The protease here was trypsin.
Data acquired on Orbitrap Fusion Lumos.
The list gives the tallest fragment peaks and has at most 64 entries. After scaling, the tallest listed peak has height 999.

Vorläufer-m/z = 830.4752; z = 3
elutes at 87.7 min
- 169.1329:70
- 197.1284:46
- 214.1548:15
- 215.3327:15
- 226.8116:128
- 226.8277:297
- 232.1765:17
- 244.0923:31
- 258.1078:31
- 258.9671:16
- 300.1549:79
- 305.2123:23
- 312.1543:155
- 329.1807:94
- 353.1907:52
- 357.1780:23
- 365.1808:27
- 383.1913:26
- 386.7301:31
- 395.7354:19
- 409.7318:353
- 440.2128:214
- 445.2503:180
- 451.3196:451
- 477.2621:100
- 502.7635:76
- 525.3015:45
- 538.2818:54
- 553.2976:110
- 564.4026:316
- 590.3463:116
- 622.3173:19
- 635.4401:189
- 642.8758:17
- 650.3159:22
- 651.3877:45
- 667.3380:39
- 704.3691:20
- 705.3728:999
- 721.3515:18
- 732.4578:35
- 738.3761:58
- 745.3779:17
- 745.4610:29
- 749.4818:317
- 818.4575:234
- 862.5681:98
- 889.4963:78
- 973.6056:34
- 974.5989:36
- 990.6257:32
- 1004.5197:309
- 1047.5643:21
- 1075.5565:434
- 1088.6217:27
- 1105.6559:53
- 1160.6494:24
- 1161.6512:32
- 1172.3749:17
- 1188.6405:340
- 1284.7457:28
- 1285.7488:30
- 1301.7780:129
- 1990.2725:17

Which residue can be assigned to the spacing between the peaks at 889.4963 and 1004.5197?
The gap comes to 115.0234. The residue that fits is aspartate (D), residue mass 115.0269.

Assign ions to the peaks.
mz,ion
451.3196,y1
564.4026,y2
635.4401,y3
749.4818,y4
862.5681,y5
990.6257,y6
1105.6559,y7
1301.7780,y9
651.3877,y9(2+)
477.2621,b2
590.3463,b3
705.3728,b4
818.4575,b5
889.4963,b6
1004.5197,b7
1075.5565,b8
1188.6405,b9
732.4578,y4-NH3
973.6056,y6-NH3
1088.6217,y7-NH3
1284.7457,y9-NH3
642.8758,y9-NH3(2+)
1047.5643,a8
1160.6494,a9
169.1329,int. PV-CO
197.1284,int. PV
244.0923,int. DQ
258.1078,int. ADA
300.1549,int. DIA
312.1543,int. PVD
357.1780,int. DQL
440.2128,int. PVDQ
553.2976,int. PVDQL
667.3380,int. PVDQLN
305.2123,whole tag
1161.6512,a9 iso1
1285.7488,y9-NH3 iso1

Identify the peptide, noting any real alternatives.
  (tmtpro)-GDIDIADALPVDQLNALK(tmtpro) (confident, 99%)